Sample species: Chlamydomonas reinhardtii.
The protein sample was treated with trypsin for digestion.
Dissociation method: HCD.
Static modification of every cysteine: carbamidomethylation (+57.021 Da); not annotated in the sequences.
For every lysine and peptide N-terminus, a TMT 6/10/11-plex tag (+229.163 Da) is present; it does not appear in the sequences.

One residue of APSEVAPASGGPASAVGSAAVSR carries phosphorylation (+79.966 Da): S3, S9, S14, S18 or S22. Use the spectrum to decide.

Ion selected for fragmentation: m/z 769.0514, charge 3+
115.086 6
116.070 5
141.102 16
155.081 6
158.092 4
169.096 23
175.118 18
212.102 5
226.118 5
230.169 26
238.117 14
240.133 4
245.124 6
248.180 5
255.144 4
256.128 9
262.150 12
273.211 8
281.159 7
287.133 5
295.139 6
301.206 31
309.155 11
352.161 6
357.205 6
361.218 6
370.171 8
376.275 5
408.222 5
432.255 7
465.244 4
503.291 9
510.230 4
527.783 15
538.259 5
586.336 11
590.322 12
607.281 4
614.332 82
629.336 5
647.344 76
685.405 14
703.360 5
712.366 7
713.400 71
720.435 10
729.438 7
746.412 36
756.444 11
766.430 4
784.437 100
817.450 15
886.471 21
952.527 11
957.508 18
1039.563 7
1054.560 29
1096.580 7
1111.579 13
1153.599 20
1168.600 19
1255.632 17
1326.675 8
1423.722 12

y7 at 647.344, y8 at 746.412 and y9 at 817.450 will fit S14 but will not fit S18. Agreement with b9 at 1039.563, b10 at 1096.580 and b11 at 1153.599 is found for S14 but not for S9. The fragment evidence, y7 at 647.344, y8 at 746.412 and y9 at 817.450, agrees with S14 but not with S22. The modified site is S14, giving APSEVAPASGGPAS[+79.9663]AVGSAAVSR.

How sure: firm, 99%
Assigned peaks:
int. AP-CO: 141.102
int. GP: 155.081
y1-NH3: 158.092
int. AP: 169.096
y1: 175.118
int. GGP: 212.102
int. GPA: 226.118
cleaved tag: 230.169
int. PAS-H2O: 238.117
int. APA: 240.133
y2-NH3: 245.124
int. PAS: 256.128
y2: 262.150
a1: 273.211
int. GSAA: 287.133
b1: 301.206
y3: 361.218
int. PASGG: 370.171
y4: 432.255
y5: 503.291
y12-H3PO4^2: 527.783
a4: 586.336
y6: 590.322
b4: 614.332
y7-H2O: 629.336
y7: 647.344
a5: 685.405
y17-H3PO4^2: 712.366
b5: 713.400
y8: 746.412
a6: 756.444
b6-H2O: 766.430
b6: 784.437
y9: 817.450
y10-H3PO4: 886.471
b8: 952.527
y11-H3PO4: 957.508
b9: 1039.563
y12-H3PO4: 1054.560
b10: 1096.580
y13-H3PO4: 1111.579
b11: 1153.599
y14-H3PO4: 1168.600
y15-H3PO4: 1255.632
y16-H3PO4: 1326.675
y17-H3PO4: 1423.722